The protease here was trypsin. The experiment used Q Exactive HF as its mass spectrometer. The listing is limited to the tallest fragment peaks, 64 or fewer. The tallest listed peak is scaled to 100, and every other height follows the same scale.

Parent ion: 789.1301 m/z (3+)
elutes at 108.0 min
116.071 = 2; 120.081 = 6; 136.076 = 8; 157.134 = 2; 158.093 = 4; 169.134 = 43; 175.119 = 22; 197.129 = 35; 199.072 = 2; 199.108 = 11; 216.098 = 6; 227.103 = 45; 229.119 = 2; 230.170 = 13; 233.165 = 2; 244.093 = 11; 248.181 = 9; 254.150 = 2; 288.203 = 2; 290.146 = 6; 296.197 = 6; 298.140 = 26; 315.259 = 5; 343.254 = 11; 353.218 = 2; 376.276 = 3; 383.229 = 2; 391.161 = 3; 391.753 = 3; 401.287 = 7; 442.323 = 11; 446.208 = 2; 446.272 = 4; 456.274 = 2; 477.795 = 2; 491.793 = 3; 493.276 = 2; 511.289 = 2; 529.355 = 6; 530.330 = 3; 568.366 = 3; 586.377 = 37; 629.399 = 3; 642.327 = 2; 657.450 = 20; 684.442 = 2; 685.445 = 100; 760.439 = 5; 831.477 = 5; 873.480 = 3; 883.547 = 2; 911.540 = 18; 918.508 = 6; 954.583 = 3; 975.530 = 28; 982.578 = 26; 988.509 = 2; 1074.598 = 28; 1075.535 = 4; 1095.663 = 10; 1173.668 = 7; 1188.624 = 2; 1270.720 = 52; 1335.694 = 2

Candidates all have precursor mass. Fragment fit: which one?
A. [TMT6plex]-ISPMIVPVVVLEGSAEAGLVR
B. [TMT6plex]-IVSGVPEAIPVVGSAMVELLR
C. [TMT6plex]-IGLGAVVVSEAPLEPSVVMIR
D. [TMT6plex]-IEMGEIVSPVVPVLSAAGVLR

It's B: [TMT6plex]-IVSGVPEAIPVVGSAMVELLR. Matches among the b and y ions: 3 for A, 20 for B, 3 for C and 4 for D.

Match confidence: almost certain, 99%
Peak identities: 685.445: b5, 1270.720: y12, 227.103: int PE, 169.134: int VP-CO, 586.377: b4, 197.129: int VP, 975.530: y9, 1074.598: y10, 298.140: int PEA, 982.578: b8, 175.119: y1, 657.450: a5, 911.540: b7, 230.170: cleaved tag, 199.108: int PE-CO, 343.254: b1, 442.323: b2, 1095.663: b9, 401.287: y3, 1173.668: y11, 918.508: y8, 216.098: int GSA, 529.355: b3, 296.197: int PVV, 760.439: y6, 831.477: y7, 315.259: a1, 158.093: y1-NH3, 530.330: y4, 629.399: y5, 568.366: b4-H2O, 954.583: a8, 353.218: int PVVG, 288.203: y2, 511.289: int PVVGSA, 254.150: int GVP, 883.547: a7, 229.119: int VE